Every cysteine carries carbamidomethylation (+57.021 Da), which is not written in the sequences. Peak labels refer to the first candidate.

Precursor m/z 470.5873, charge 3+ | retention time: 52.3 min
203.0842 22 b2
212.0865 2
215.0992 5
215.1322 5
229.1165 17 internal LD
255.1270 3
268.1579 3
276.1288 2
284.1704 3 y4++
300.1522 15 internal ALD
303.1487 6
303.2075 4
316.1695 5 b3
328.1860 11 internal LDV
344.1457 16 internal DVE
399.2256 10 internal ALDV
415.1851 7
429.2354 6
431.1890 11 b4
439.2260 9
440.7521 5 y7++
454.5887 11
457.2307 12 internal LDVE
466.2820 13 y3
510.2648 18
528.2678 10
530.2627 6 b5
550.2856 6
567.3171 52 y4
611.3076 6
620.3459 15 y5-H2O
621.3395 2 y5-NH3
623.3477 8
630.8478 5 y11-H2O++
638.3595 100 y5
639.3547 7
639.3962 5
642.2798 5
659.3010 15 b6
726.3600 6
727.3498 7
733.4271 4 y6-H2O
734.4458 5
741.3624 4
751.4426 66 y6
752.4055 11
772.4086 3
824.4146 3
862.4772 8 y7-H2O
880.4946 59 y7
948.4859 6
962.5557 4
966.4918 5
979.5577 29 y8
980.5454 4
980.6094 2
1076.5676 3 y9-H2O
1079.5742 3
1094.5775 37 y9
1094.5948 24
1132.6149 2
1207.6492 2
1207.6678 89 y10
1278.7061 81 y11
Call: MALDVEIATYRK, confident
Formula: C62H104N16O19S
Theoretical neutral mass: 1408.7384 Da
Precursor error: +1.2 ppm
Explained intensity: 77%
Residues the ladder does not order: Y10-K12

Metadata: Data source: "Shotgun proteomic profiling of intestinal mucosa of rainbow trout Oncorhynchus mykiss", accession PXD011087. The sample comes from Oncorhynchus mykiss. Sample details: material: posterior intestinal mucosa; treatment: Yersinia ruckeri biotype 1 (CSF007-82) bath exposure; time: 3 days post exposure; extract: FASP tryptic digest. The digesting enzyme was trypsin. MS/MS acquired on TripleTOF 5600.